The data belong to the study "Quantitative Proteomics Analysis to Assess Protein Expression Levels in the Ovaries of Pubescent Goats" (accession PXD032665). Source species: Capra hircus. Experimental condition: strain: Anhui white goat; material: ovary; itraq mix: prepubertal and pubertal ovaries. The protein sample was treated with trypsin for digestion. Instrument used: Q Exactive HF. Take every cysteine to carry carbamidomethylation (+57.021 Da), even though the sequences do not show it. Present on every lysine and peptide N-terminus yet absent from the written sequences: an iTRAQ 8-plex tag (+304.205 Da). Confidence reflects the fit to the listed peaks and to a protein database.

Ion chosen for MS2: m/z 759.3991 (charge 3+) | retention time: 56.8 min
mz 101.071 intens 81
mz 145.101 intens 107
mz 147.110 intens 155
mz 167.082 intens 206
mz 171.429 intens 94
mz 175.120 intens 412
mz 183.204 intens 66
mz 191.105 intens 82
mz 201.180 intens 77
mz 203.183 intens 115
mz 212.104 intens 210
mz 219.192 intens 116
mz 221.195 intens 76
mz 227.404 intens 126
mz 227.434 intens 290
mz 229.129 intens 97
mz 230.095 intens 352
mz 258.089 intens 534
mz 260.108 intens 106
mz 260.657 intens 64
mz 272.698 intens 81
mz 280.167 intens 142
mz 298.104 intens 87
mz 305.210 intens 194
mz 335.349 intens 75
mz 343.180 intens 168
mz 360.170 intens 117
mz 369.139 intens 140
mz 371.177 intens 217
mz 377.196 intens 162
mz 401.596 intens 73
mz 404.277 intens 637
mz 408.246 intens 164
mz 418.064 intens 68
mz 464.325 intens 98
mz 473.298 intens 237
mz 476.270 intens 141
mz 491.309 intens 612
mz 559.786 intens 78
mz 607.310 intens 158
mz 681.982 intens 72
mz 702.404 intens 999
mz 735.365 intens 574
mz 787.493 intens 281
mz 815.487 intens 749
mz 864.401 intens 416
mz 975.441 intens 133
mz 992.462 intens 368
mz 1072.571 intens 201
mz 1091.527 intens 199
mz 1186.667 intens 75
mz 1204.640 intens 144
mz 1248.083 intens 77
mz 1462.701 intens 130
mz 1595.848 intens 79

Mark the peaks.
175.120: y1
377.196: y3
476.270: y4
607.310: y5
735.365: y7
864.401: y8
992.462: y9
1091.527: y10
1204.640: y11
404.277: b1
491.309: b2
702.404: b4
815.487: b5
1072.571: b7
229.129: y2-NH3
360.170: y3-NH3
975.441: y9-NH3
473.298: b2-H2O
787.493: a5
212.104: PN internal
230.095: PC-CO internal
258.089: PC internal
101.071: Imm-Q
305.210: intact tag

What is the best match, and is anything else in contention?
VSPNLPCIVQEGAMVMAR (confidence 0.99)

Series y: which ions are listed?
y1, y3, y4, y5, y7, y8, y9, y10 and y11.

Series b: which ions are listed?
b1, b2, b4, b5 and b7.

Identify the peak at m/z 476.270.
m/z 476.270 is assigned as y4, that is, the last 4 residues (VMAR), charge 1+.